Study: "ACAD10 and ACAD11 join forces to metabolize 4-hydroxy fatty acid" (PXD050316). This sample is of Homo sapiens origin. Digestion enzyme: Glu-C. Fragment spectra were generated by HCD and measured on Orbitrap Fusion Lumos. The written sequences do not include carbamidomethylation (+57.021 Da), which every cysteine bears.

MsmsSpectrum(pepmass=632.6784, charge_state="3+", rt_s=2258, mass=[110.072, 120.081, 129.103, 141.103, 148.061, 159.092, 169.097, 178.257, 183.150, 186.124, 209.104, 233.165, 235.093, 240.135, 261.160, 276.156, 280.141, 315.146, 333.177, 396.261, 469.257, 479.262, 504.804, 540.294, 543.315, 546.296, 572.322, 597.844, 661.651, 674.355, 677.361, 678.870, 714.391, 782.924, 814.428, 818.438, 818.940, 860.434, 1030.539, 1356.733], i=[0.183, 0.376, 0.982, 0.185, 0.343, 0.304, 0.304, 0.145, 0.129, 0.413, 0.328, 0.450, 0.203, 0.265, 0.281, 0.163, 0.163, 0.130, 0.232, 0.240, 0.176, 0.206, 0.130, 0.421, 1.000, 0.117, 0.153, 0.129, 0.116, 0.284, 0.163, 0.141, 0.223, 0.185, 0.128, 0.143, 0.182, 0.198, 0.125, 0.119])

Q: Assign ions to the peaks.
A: 148.061 y1, 276.156 y2, 333.177 y3, 543.315 y5, 674.355 y6, 860.434 y7, 1030.539 y9, 1356.733 y12, 678.870 y12++, 714.391 y13++, 782.924 y14++, 818.438 y15++, 261.160 b2, 469.257 b4, 540.294 b5, 677.361 b12++, 233.165 a2, 141.103 int AP-CO, 169.097 int AP, 186.124 int KG, 209.104 int AH, 280.141 int AHA, 396.261 int PLGK, 110.072 H immonium, 120.081 F immonium, 159.092 W immonium, 818.940 y15++ M+1

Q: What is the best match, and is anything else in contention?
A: FLAHAPTKGLWMPLGKE - very high, 99%

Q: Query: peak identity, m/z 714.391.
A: The peak at m/z 714.391 is y13++: the last 13 residues (APTKGLWMPLGKE), charge 2+.

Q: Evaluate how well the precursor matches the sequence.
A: Theoretical m/z 632.6782; mass error +0.3 ppm.

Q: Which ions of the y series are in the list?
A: y1, y2, y3, y5, y6, y7, y9, y12, y13, y14 and y15.

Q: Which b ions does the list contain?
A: b2, b4, b5 and b12.